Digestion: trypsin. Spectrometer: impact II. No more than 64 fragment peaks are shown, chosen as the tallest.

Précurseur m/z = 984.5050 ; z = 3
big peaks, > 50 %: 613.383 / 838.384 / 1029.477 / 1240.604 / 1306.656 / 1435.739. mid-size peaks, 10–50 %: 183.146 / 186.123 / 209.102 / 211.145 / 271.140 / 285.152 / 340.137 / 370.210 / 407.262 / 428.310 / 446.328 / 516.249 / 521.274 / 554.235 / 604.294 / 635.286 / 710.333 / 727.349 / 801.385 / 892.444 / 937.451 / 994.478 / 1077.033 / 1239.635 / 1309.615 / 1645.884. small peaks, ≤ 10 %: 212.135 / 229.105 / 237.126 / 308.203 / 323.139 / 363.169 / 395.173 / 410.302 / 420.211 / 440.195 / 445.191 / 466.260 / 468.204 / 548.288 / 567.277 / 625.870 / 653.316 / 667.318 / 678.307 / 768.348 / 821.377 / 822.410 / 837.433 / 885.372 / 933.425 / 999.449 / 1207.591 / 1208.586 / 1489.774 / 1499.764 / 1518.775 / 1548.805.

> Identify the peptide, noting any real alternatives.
{"AHMVDVGQVGVNVPIPVPLPMFSFTGSR": "99%"}

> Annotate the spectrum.
1029.48,y9
838.38,b8
1435.74,y13
1306.66,b13
1239.64,y11
937.45,b9
1645.88,y15
994.48,b10
340.14,b3
554.24,b5
209.10,b2
370.21,int. VGVN
801.39,y7
604.29,b12^2
211.15,int. PI
271.14,int. GVN
710.33,b7
285.15,int. VGQ
407.26,int. VPIP
635.29,b6-18
1208.59,b12 13C
1207.59,b12
653.32,b6
1548.81,y14
821.38,b8-17
1499.76,b15-17

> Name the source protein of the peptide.
Methylmalonate-semialdehyde/malonate-semialdehyde dehydrogenase [acylating], mitochondrial (Aldh6a1, Q02253), residues 461 to 488.

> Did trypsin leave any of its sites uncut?
It has none.

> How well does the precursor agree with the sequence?
Compared with the calculated m/z (984.5139), the error amounts to -9.0 ppm.